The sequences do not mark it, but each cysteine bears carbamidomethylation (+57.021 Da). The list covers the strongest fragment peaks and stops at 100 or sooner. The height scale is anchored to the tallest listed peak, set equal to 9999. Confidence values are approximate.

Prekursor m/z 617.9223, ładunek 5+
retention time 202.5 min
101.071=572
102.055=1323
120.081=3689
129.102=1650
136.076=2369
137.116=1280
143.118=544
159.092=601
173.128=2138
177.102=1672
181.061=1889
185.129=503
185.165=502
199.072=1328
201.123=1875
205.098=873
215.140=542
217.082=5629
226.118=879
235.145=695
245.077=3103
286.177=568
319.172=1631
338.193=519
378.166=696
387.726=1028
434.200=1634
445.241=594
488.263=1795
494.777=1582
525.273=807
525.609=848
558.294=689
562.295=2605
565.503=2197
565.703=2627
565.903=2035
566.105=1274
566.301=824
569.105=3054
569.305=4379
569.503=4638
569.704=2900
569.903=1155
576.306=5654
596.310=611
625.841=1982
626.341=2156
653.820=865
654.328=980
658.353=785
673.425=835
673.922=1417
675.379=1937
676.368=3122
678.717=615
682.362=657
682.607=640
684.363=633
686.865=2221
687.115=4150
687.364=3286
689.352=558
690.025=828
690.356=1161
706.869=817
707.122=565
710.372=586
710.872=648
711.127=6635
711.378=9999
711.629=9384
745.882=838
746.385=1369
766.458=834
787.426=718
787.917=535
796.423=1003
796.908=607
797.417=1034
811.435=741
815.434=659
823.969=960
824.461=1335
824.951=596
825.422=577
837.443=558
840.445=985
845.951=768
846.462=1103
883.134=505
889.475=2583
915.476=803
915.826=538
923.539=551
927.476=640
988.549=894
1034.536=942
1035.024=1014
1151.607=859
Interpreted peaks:
mz,ion
319.172,y3 +SGR
434.200,y4 +D
562.295,y5 +K
675.379,y6 +L
338.193,y6++
387.726,y7++ +V
889.475,y8 +D
445.241,y8++
988.549,y9 +V
494.777,y9++
1151.607,y10 +Y
576.306,y10++
625.841,y11++ +V
676.368,y12++ +T
678.717,y18+++
811.435,y21+++ +PWD
840.445,y22+++ +S
883.134,y23+++ +Q
915.476,y24+++ +P
569.105,y25^5 +P
245.077,b2 +DE
658.353,y6-NH3
217.082,a2
286.177,internal LAT
378.166,internal YVD
101.071,imm. Q
102.055,imm. E
136.076,imm. Y
159.092,imm. W
569.305,y25^5 isotope
569.503,y25^5 2nd isotope
569.704,y25^5 3rd isotope
626.341,y11++ isotope
Likeliest peptide: DEPPQSPWDRVKDLATVYVDVLKDSGR (confidence 99%)
Formula: C136H213N37O45 | Error: +7.6 ppm | Bond coverage: 16 of 26 | From protein: Apolipoprotein A-I (APOA1, P02647) | Protein positions: 25-51 | Neutral mass: 3084.575 Da

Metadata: Organism: Homo sapiens. Sample conditions: material: prostate tissue, FFPE radical prostatectomy; extract: whole cell protein extract, FASP digest; method: super-SILAC spike-in, SAX fractionation, Q Exactive. Fragmentation by HCD.